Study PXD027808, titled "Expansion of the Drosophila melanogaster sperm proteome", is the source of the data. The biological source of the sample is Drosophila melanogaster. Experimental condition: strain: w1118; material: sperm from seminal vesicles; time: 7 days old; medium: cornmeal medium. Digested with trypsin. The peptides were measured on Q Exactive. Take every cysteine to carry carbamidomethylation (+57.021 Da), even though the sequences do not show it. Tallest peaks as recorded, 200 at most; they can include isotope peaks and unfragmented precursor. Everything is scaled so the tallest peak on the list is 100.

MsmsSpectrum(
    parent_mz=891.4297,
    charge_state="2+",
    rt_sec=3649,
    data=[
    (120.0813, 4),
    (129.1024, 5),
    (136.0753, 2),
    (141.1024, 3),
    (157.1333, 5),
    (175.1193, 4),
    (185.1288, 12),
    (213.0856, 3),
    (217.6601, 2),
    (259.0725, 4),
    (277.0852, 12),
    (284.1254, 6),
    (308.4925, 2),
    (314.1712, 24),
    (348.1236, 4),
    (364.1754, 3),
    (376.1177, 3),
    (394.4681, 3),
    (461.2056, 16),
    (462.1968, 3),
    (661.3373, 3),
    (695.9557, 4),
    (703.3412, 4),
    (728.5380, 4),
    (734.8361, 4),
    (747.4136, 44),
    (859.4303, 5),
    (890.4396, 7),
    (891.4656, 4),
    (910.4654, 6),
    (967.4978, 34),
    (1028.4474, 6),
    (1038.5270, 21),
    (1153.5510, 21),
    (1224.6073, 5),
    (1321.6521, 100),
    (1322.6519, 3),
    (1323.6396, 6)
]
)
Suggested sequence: LAEM(+15.99)PADAGYPAYLGAR (confidence 99%)
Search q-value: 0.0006; Protein: H(+)-transporting two-sector ATPase (Vha68-3, Q9VK47); Precursor neutral mass: 1780.845 Da; Stretches of unproven order: L1-A2, P11-A16
Fragment ions:
1321.6521: y13
747.4136: y7
967.4978: y9
314.1712: b3
1038.5270: y10
1153.5510: y11
461.2056: b4
277.0852: int EM(+15.99)
185.1288: b2
910.4654: y8
284.1254: int PAD
157.1333: a2
859.4303: p-CH4SO++
1224.6073: y12
348.1236: int AEM(+15.99)
259.0725: int EM(+15.99)-H2O
175.1193: y1
734.8361: y14++
661.3373: y13++
1322.6519: y13 isotope
136.0753: imm. Y